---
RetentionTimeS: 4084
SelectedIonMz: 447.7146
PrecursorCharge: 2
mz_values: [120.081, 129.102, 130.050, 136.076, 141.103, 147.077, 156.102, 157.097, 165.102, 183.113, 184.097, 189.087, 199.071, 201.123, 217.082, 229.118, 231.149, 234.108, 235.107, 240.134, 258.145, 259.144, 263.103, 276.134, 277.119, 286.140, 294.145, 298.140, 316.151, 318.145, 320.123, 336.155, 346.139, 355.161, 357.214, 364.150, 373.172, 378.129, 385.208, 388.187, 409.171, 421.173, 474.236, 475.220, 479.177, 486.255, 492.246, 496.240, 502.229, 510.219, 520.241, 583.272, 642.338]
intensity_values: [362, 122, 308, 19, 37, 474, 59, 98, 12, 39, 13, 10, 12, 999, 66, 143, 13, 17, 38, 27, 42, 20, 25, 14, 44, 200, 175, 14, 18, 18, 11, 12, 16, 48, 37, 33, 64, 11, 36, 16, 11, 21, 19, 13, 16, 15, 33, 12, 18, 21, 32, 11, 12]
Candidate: DIGVTDFQ
Match confidence: 0.99
Modified residues: none
Calculated mass: 893.4131 Da
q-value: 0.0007
From protein: Cleavage and polyadenylation specificity factor subunit 6 (LOC113500207, A0A7E5W943)
Position in protein: 106-113
Protein's organism: Trichoplusia ni
Order not fixed by the main ion series: D1-I2
Ion assignments: 120.08 [immonium F], 129.10 [internal GV-CO], 130.05 [y1-NH3], 147.08 [y1], 157.10 [internal GV], 189.09 [internal TD-CO], 199.07 [internal TD-H2O], 201.12 [a2], 217.08 [internal TD], 229.12 [b2], 235.11 [internal DF-CO], 258.15 [a3], 263.10 [internal DF], 276.13 [y2-H2O], 277.12 [y2-NH3], 286.14 [b3], 294.15 [y2], 298.14 [internal VTD-H2O], 316.15 [internal VTD], 346.14 [internal TDF-H2O], 357.21 [a4], 364.15 [internal TDF], 373.17 [internal GVTD], 385.21 [b4], 409.17 [y3], 486.26 [b5], 510.22 [y4], 583.27 [b6-H2O]

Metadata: The sample was taken from Trichoplusia ni. Conditions of this sample: strain: High Five cells; material: purified recombinant human UBR4/KCMF1/CALM1 complex with copurified insect proteins; extract: HisTrap affinity and size-exclusion purification. For digestion, Asp-N was used. Spectra from Orbitrap Exploris 480, fragmentation method HCD.